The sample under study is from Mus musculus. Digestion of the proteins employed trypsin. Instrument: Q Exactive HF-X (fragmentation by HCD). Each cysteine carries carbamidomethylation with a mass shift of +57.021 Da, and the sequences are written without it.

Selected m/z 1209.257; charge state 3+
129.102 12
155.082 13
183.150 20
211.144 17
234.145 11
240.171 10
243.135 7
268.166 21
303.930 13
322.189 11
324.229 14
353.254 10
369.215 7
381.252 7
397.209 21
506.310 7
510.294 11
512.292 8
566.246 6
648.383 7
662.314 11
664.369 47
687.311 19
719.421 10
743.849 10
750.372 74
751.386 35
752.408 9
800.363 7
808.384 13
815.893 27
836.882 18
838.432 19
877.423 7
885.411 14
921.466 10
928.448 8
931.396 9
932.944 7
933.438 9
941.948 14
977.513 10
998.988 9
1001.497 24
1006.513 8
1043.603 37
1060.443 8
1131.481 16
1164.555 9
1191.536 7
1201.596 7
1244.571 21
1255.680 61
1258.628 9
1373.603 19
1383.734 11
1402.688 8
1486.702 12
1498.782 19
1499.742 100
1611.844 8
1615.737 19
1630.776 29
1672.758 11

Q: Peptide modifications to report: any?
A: None.

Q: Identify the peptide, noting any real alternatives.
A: KLDDQSEDEALELEGPLIMPGSGSIYSSPGLYSK
Reliability: 99%

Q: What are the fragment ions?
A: 129.10 y1-H2O; 155.08 int(GP); 183.15 int(PL-CO); 211.14 int(PL); 234.15 y2; 243.14 int(LE); 268.17 int(GPL); 324.23 int(PLI); 381.25 int(GPLI); 397.21 y3; 510.29 y4; 566.25 b10++; 664.37 y6; 687.31 b12++; 743.85 b13++; 750.37 y15++; 815.89 y16++; 836.88 b15++; 838.43 y8; 885.41 b16++; 931.40 b8; 932.94 b17-H2O++; 933.44 b17-NH3++; 941.95 b17++; 977.51 y19++; 1001.50 y9; 1060.44 b9; 1131.48 b10; 1201.60 y11; 1244.57 b11; 1258.63 y12; 1373.60 b12; 1402.69 y14; 1486.70 b13; 1499.74 y15; 1615.74 b14; 1630.78 y16; 1672.76 b15
Likely also present: ASYISSAQLDQPDPGAVAAAAIFR [z=2] - 322.19 y2; 506.31 y4; 648.38 y6; 719.42 y7; 808.38 b8; 921.47 b9; 1043.60 y11; 1164.56 b11; 1255.68 y13; 1383.73 y14; 1611.84 y16